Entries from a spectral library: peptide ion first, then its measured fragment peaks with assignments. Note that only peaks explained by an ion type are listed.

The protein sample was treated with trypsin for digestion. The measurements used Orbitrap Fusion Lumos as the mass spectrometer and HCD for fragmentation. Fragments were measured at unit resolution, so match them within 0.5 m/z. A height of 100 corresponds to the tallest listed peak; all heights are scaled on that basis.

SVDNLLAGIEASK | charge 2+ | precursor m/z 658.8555
159.08;61 (a2)
187.07;33 (b2)
234.12;15 (y2)
302.15;17 (b3)
399.13;27 (b4-NH3)
416.21;29 (b4)
434.29;18 (y4)
501.31;15 (a5)
511.32;17 (b5-H2O)
512.31;27 (b5-NH3)
529.34;33 (b5)
604.42;55 (y6)
675.41;100 (y7)
676.45;26 (y7+i)
788.47;94 (y8)
789.43;36 (y8+i)
901.61;18 (y9)
1015.57;19 (y10)
1130.64;48 (y11)
1131.60;22 (y11+i)
Confidence: very high

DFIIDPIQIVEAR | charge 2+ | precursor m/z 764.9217
175.17;2 (y1)
235.11;26 (a2)
246.17;5 (y2)
263.06;57 (b2)
375.22;4 (y3)
376.19;26 (b3)
377.21;5 (b3+i)
463.22;6 (y8²⁺)
474.28;5 (y4)
587.43;5 (y5)
715.51;12 (y6)
716.48;4 (y6+i)
828.56;5 (y7)
829.50;2 (y7+i)
908.55;2 (y8-NH3)
925.57;100 (y8)
926.55;42 (y8+i)
1040.65;56 (y9)
1041.63;24 (y9+i)
1153.68;38 (y10)
1154.68;21 (b10)
1266.81;5 (y11)
Confidence: very high

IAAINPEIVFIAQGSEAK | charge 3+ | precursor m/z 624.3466
185.15;24 (b2)
461.46;21 (b9²⁺)
483.27;24 (b5)
491.27;46 (y5)
619.34;31 (y6)
690.37;100 (y7)
691.34;32 (y7+i)
709.47;50 (b7)
803.48;46 (y8)
822.48;30 (b8)
921.60;35 (b9)
950.54;52 (y9)
951.58;25 (y9+i)
1049.60;23 (y10)
Confidence: very high

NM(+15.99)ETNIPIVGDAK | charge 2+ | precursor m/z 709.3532
218.21;10 (y2)
244.11;21 (b2-H2O)
262.12;29 (b2)
373.19;11 (b3-H2O or y4-NH3)
390.27;25 (y4)
391.13;24 (b3)
489.28;27 (y5)
652.38;16 (y12²⁺)
699.48;100 (y7)
812.45;12 (y8)
926.61;17 (y9)
1027.66;23 (y10)
1156.64;21 (y11)
1157.65;14 (y11+i)
Confidence: very high

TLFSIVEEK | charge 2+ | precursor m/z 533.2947
187.17;95 (a2)
215.20;28 (b2)
258.13;4 (y2-H2O)
276.21;7 (y2)
362.27;2 (b3)
387.21;8 (y3-H2O)
405.23;11 (y3)
406.27;3 (y3+i)
426.38;3 (y7²⁺)
431.26;2 (b4-H2O)
504.32;17 (y4)
505.27;5 (y4+i)
617.39;10 (y5)
618.34;4 (y5+i)
704.45;39 (y6)
705.42;16 (y6+i)
833.51;6 (y7-H2O)
851.49;100 (y7)
852.44;48 (y7+i)
964.65;3 (y8)
Confidence: very high